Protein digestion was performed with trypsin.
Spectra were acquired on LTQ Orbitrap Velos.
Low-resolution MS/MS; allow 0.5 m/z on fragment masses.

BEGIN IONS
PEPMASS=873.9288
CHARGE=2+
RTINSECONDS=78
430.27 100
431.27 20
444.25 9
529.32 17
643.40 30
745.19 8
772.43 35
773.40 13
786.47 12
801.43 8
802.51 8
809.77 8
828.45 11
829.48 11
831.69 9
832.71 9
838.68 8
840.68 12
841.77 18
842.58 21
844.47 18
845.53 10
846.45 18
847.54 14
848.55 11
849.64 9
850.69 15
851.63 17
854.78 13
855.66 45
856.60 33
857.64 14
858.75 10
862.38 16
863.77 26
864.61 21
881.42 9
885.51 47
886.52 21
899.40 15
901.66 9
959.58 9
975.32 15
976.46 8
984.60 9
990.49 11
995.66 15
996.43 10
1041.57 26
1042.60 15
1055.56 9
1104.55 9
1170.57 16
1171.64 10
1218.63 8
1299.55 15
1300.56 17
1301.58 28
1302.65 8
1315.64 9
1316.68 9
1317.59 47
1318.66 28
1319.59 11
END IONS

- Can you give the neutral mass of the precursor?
  (m/z − 1.00728) × 2 = 1745.843 Da.

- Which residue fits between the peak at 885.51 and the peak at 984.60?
  The residue mass of valine (V) is 99.07, which matches the gap of 99.09.

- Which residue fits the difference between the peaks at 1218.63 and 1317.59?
  The spacing of 98.96 matches valine (V), whose residue mass is 99.07.

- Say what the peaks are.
  * 430.27 = y(4)+
* 529.32 = y(5)+ +V
* 643.40 = y(6)+ +N
* 772.43 = y(7)+ +E
* 885.51 = y(8)+ +L
* 984.60 = y(9)+ +V
* 1041.57 = y(10)+ +G
* 1170.57 = y(11)+ +E
* 1301.58 = y(12)+ +M
* 862.38 = b(9)+
* 1104.55 = b(11)+ +LE
* 1218.63 = b(12)+ +N
* 1317.59 = b(13)+ +V
* 844.47 = b(9)-H2O+
* 1299.55 = b(13)-H2O+
* 1300.56 = b(13)-NH3+
* 431.27 = y(4)+ M+1
* 773.40 = y(7)+ M+1
* 845.53 = b(9)-H2O+ M+1
* 886.52 = y(8)+ M+1
* 1042.60 = y(10)+ M+1
* 1171.64 = y(11)+ M+1
* 1302.65 = y(12)+ M+1
* 1318.66 = b(13)+ M+1

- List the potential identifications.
  AGLGM(ox)MEGVLENVPSAR
Certainty: almost certain, 99%

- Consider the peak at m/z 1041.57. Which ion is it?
  The peak at m/z 1041.57 is y(10)+: the last 10 residues (GVLENVPSAR), charge 1+.